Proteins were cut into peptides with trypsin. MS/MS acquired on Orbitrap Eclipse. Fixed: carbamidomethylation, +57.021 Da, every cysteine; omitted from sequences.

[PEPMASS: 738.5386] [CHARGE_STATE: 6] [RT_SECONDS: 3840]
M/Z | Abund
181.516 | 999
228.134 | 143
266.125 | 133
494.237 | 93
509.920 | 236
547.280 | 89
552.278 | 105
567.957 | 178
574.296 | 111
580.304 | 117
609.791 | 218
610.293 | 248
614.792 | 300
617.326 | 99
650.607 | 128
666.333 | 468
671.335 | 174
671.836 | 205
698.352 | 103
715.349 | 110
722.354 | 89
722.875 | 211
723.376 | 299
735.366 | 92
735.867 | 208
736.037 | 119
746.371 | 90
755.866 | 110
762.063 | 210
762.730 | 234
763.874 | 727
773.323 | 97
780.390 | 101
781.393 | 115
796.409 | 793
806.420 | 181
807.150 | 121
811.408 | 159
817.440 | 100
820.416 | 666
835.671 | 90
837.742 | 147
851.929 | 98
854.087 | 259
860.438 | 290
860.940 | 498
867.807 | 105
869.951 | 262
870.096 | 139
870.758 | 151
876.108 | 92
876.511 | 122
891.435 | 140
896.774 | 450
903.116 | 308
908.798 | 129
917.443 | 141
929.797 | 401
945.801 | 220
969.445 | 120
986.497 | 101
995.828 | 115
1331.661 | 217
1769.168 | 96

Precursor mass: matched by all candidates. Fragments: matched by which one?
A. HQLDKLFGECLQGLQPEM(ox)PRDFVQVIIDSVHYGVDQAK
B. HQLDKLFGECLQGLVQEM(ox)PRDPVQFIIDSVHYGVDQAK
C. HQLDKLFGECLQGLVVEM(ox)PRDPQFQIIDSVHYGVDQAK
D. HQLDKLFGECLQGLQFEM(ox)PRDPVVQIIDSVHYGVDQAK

HQLDKLFGECLQGLVQEM(ox)PRDPVQFIIDSVHYGVDQAK, listed as B. b and y ions matched: 19 for A, 29 for B, 23 for C and 18 for D.

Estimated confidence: 99%
Explained peaks:
ion	m/z
y14 2+	796.409
b13 2+	763.874
b14 2+	820.416
b15-H2O 2+	860.940
y12 2+	666.333
y23 3+	896.774
y24 3+	929.797
b23 3+	903.116
b10 2+	614.792
y13 2+ iso1	723.376
y15 2+	860.438
b15 2+	869.951
y22 3+	854.087
y11 2+ iso1	610.293
b24 3+	945.801
y11 2+	609.791
y12	1331.661
y13 2+	722.875
y20 3+	762.063
b11 2+ iso1	671.836
b11 2+	671.335
b14-H2O 2+	811.408
b21 3+	837.742
int(VQ)	228.134
y8	917.443
b22 3+	870.096
b2	266.125
b15 3+	580.304
y10 2+	552.278
y7	780.390
y26 3+	986.497
y6	617.326
y15-NH3 2+	851.929
b4	494.237
b12 2+	735.366
b14 3+	547.280